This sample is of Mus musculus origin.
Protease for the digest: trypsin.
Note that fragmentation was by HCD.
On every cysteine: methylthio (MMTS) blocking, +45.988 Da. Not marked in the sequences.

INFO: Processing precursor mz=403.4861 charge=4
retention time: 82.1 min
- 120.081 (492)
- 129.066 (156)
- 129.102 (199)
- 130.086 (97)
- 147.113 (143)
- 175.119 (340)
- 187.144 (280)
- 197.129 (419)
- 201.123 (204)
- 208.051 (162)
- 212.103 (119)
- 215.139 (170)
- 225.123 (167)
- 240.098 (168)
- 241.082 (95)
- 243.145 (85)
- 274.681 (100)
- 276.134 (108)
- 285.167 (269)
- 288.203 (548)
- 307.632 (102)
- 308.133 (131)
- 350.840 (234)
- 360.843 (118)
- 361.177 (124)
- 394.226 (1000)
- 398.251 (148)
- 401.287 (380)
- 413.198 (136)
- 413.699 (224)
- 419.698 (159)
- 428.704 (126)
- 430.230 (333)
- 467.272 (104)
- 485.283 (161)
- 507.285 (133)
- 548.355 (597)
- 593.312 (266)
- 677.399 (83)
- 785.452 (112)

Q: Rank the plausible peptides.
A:
1. RQLSLDINKLPGEK (99%)

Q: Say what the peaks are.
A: y4 (430.23), b2 (285.17), y1-H2O (129.10), b4 (485.28), b3 (398.25), y1 (147.11), y9²⁺ (507.29), y7 (785.45), b4-H2O (467.27), y1-NH3 (130.09), b4²⁺ (243.15)

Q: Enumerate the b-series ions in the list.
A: b2, b3 and b4.